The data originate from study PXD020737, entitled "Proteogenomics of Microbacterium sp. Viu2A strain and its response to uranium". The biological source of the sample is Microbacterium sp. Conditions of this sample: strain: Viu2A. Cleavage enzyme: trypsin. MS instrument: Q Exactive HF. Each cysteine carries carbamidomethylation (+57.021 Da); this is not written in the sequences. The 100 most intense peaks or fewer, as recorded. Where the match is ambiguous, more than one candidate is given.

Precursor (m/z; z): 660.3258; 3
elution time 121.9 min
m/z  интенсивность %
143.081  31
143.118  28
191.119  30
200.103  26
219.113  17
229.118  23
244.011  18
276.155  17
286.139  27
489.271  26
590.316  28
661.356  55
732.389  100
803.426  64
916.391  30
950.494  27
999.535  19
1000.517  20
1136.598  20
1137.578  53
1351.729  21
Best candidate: VDTDAELDGIFAAATAAAEK (fairly high, 90%)
Modified residues: none | Mass error: +1.2 ppm | Matched intensity: 62% | Cleavages seen: 7 of 19 | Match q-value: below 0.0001
Explained peaks:
internal AA: 143.08
internal FA-CO: 191.12
internal FA: 219.11
internal LD: 229.12
y2: 276.16
internal LDG: 286.14
y5: 489.27
y6: 590.32
y8: 732.39
y9: 803.43
b9: 916.39
y10: 950.49